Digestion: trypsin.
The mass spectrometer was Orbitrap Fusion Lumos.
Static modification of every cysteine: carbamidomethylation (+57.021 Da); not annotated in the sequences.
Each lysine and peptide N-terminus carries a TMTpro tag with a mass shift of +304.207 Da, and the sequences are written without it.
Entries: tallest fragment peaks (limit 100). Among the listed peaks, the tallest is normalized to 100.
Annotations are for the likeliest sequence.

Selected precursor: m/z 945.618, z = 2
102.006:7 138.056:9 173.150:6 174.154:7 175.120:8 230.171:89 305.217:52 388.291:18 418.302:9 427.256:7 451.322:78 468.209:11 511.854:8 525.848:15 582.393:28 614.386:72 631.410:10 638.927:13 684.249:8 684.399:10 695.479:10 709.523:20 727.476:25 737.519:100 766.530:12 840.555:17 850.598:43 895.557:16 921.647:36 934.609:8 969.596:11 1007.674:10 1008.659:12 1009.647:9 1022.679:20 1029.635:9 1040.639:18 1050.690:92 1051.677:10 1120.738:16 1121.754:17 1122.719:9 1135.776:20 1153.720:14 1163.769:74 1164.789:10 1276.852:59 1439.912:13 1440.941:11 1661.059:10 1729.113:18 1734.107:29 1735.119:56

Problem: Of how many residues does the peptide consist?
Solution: It has 8 residues.

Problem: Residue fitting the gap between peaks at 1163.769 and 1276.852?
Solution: Observed difference: 113.083. Matching residue: leucine or isoleucine (L/I). Residue mass: 113.084.

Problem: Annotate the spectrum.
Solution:
y(1) 451.322
y(2) 614.386
y(3) 727.476
y(4) 840.555
y(5) 969.596
y(6) 1040.639
y(7) 1153.720
b(1) 737.519
b(2) 850.598
b(3) 921.647
b(4) 1050.690
b(4)++ 525.848
b(5) 1163.769
b(5)++ 582.393
b(6) 1276.852
b(6)++ 638.927
b(7) 1439.912
a(1) 709.523
a(5) 1135.776
internal IAEL 427.256
tag ion 305.217

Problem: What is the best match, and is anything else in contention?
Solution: KIAELIYK (confidence 0.99)

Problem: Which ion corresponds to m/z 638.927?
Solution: m/z 638.927, ion b(6)++, the first 6 residues (KIAELI), charge 2+.

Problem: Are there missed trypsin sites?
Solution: Total missed: 1 (after K1).

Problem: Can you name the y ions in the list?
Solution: y1, y2, y3, y4, y5, y6 and y7.

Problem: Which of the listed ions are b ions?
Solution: b1, b2, b3, b4, b5, b6 and b7.